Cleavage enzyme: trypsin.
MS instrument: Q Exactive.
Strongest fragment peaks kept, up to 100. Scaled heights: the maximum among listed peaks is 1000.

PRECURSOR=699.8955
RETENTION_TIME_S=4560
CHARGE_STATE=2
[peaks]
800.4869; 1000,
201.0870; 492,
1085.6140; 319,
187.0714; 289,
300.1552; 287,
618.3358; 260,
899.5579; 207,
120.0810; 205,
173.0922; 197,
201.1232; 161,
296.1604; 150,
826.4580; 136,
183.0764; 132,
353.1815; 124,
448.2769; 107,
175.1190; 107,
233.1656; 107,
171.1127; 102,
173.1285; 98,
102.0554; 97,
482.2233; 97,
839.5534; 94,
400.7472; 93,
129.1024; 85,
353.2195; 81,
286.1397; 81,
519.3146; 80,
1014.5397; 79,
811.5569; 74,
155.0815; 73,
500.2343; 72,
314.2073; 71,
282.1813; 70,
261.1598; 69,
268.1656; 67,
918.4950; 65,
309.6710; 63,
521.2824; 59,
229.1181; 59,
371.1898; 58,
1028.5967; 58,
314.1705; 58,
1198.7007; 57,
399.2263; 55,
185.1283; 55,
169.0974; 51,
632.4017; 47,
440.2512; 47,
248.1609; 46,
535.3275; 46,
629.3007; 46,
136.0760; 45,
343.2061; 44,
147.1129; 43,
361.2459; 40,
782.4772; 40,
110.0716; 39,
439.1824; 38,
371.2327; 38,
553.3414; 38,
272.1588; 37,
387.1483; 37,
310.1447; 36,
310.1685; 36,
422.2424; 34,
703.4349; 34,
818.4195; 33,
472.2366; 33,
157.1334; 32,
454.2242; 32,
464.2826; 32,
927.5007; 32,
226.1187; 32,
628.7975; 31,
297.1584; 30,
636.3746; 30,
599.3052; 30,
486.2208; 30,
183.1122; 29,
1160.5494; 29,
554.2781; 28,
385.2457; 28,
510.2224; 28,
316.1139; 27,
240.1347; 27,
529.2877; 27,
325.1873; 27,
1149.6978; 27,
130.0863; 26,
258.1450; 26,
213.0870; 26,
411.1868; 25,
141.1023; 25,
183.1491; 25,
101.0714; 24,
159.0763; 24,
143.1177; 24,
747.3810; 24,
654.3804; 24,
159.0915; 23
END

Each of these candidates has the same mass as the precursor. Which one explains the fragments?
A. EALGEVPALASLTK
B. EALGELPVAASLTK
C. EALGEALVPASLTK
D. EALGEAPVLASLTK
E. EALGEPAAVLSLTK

A

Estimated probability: 99%
Peak identities:
y8	800.4869
b2	201.0870
y11	1085.6140
internal GE	187.0714
internal LGE	300.1552
y9	899.5579
a2	173.0922
internal SL	201.1232
b3-H2O	296.1604
b2-H2O	183.0764
b4-H2O	353.1815
y4	448.2769
internal LG	171.1127
internal SL-CO	173.1285
a1	102.0554
b5-H2O	482.2233
y8(2+)	400.7472
y1-H2O	129.1024
internal PALA	353.2195
internal GEV	286.1397
y5	519.3146
b5	500.2343
internal PAL	282.1813
internal VPA	268.1656
internal EV	229.1181
b4	371.1898
y10	1028.5967
b3	314.1705
y12	1198.7007
internal LGEV	399.2263
internal AL	185.1283
internal PA	169.0974
y6	632.4017
internal PALAS	440.2512
y2	248.1609
y1	147.1129
y3	361.2459
y8-H2O	782.4772
internal LAS	272.1588
y7	703.4349
a5	472.2366
internal AL-CO	157.1334
b6	599.3052
internal SL-H2O	183.1122
internal LASL	385.2457
y1-NH3	130.0863
internal PA-CO	141.1023
internal AS	159.0763
internal LG-CO	143.1177
Looks chimeric with: FLLVRPIPPDEAEPGAAFR (3+), giving y1 175.1190, b2 261.1598, y5 521.2824, y6 618.3358, y7 747.3810, y8 818.4195, b7 839.5534